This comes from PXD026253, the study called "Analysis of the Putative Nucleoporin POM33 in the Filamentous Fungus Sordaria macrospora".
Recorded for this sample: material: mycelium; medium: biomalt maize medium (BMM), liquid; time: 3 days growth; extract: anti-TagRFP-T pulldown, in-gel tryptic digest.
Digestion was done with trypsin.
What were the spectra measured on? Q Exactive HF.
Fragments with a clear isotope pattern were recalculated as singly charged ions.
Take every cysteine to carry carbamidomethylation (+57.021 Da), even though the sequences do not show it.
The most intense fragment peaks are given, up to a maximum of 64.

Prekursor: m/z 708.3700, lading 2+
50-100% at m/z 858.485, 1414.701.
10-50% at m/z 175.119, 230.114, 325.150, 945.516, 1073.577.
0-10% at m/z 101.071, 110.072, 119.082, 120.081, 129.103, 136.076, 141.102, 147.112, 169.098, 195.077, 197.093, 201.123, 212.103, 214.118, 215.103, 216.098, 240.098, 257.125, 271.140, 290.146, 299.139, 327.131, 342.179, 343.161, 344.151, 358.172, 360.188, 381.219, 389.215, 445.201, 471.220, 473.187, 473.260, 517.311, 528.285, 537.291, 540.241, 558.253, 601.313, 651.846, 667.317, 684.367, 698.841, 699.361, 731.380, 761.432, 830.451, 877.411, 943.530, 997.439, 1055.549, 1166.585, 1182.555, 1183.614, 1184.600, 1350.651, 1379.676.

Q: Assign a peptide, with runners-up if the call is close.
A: [+42.0106]-ATQQSPPFKVDR
Confidence: 99%

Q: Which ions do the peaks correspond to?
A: y1 = 175.119 | y2 = 290.146 | y3 = 389.215 | y4 = 517.311 | y6 = 761.432 | y6++ = 381.219 | y7 = 858.485 | y8 = 945.516 | y8++ = 473.260 | y9 = 1073.577 | y9++ = 537.291 | y11++ = 651.846 | b2 = 215.103 | b3 = 343.161 | b4 = 471.220 | b5 = 558.253 | y9-H2O++ = 528.285 | y10-H2O = 1183.614 | y10-NH3 = 1184.600 | b2-H2O = 197.093 | b3-H2O = 325.150 | b5-H2O = 540.241 | parent-H2O++ = 699.361 | int(TQ-H2O) = 212.103 | int(QS) = 216.098 | int(TQ) = 230.114 | int(QQ) = 257.125 | int(PPF) = 342.179 | int(TQQ) = 358.172 | int(PPFKVD) = 684.367 | imm. Q = 101.071 | imm. F = 120.081

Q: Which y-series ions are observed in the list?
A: y1, y2, y3, y4, y6, y7, y8, y9 and y11.